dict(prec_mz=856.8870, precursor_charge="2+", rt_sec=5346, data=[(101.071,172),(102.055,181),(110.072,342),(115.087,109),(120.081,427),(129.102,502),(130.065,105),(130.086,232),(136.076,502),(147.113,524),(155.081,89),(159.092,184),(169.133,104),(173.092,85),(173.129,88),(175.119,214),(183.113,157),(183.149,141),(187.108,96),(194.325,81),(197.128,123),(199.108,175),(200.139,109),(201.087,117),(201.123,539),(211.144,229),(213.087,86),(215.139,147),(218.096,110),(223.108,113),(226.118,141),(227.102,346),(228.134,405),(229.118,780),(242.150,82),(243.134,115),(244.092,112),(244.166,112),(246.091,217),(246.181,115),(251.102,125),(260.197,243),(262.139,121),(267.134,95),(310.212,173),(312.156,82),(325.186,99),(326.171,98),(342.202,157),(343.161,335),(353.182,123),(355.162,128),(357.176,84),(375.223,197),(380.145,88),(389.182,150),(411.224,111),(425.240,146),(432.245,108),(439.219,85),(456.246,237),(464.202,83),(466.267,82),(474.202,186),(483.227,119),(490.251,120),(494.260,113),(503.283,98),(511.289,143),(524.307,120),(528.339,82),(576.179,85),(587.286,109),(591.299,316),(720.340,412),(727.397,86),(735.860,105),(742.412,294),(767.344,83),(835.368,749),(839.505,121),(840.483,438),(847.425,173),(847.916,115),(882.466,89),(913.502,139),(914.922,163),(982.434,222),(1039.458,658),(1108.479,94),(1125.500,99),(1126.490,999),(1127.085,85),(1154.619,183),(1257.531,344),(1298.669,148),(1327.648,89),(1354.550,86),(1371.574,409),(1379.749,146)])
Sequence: IDINMSGFN(deam)ETDDLK - almost certain
Modifications: deamidation on N9
Elemental formula: C72H113N17O29S
Bond coverage: 13 of 14
Protein's organism: Homo sapiens
Precursor neutral mass: 1711.759 Da
Residues the ladder does not order: I1-D2
Peak labels: {"1126.490": "y(10)+", "229.118": "b(2)+", "835.368": "y(7)+", "1039.458": "y(9)+", "201.123": "a(2)+", "147.113": "y(1)+", "129.102": "y(1)-H2O+", "120.081": "imm F", "720.340": "y(6)+", "1371.574": "y(12)+", "228.134": "int. IN", "1257.531": "y(11)+", "343.161": "int. DIN", "591.299": "y(5)+", "260.197": "y(2)+", "456.246": "b(4)+", "130.086": "y(1)-NH3+", "982.434": "y(8)+", "246.091": "int. NM", "375.223": "y(3)+", "474.202": "int. DINM", "102.055": "imm E", "342.202": "b(3)+", "490.251": "y(4)+", "218.096": "int. NM-CO", "587.286": "b(5)+", "200.139": "int. IN-CO", "1108.479": "y(10)-H2O+", "1354.550": "y(12)-NH3+", "439.219": "b(4)-NH3+"}

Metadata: organism=Homo sapiens. Experimental condition: material: saliva; clinical group: healthy; fraction: 5. Digest: trypsin. Fragmented using HCD.